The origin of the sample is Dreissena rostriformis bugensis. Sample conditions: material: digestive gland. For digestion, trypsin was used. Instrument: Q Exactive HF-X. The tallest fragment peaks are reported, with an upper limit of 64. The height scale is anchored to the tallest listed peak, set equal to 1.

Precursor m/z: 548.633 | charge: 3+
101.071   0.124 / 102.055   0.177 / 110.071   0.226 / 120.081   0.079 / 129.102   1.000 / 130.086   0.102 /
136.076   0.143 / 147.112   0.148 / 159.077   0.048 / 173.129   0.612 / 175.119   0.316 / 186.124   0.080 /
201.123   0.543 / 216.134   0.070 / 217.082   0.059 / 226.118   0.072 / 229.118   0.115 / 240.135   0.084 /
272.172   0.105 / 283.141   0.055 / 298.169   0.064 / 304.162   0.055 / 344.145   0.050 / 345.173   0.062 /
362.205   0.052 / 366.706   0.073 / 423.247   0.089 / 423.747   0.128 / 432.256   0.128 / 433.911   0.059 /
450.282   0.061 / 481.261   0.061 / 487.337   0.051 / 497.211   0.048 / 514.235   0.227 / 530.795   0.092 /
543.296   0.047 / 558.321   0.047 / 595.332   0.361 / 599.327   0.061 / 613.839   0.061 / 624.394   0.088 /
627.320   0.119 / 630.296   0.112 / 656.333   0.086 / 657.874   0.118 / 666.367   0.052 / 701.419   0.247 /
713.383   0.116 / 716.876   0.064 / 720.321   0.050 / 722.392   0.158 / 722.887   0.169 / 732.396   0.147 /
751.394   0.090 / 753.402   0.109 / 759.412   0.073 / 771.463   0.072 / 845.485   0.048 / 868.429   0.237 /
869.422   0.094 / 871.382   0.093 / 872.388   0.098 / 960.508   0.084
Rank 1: TVEAQTDKFHAIKR - 99%
Modifications: none | Formula: C72H118N22O22 | Theoretical neutral mass: 1642.8791 Da | Cleavages seen: 8 of 13 | Neutral mass: 1642.877 Da
Fragment assignments: 101.071 immonium Q; 102.055 immonium E; 110.071 immonium H; 120.081 immonium F; 173.129 a2; 175.119 y1; 201.123 b2; 450.282 y7^2+; 487.337 y4; 558.321 y9^2+; 613.839 y10-NH3^2+; 624.394 y5; 657.874 y11^2+; 713.383 y12-H2O^2+; 722.392 y12^2+; 722.887 y12^2+ iso1; 771.463 y6